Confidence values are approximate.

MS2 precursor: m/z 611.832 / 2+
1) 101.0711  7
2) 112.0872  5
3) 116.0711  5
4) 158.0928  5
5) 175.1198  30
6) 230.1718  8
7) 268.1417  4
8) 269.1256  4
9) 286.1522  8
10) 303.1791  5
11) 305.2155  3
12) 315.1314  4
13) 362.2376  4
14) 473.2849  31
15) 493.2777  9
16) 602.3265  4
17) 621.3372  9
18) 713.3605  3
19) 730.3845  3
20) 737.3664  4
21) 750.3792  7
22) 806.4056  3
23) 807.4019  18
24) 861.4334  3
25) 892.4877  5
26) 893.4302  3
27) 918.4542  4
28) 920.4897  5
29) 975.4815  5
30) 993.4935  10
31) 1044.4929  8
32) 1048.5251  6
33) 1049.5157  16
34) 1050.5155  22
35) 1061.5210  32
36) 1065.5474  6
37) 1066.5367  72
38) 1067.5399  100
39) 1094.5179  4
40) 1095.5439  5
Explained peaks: 175.1198 (y1 +R), 303.1791 (y2 +Q), 473.2849 (y4 +GL), 602.3265 (y5 +E), 730.3845 (y6 +Q), 861.4334 (y7 +M), 362.2376 (b1 +[+304.2071]-G), 493.2777 (b2 +M), 621.3372 (b3 +Q), 750.3792 (b4 +E), 807.4019 (b5 +G), 920.4897 (b6 +L), 158.0928 (y1-NH3), 286.1522 (y2-NH3), 713.3605 (y6-NH3), 892.4877 (a6), 315.1314 (internal QEG), 101.0711 (immonium Q), 112.0872 (immonium R-NH3), 305.2155 (cleaved tag)
Call: [+304.2071]-GMQEGLQR [0.99]
Share of listed intensity explained: 34%
From protein: Tetratricopeptide repeat protein 7B (Ttc7b, E9Q6P5)
Location: 491-498
Protein's organism: Mus musculus
Precursor neutral mass: 1221.649 Da

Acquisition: The material is from Mus musculus. The sample: material: medial prefrontal cortex. Peptides were produced with trypsin as the protease. The mass spectrometer was Orbitrap Fusion Lumos.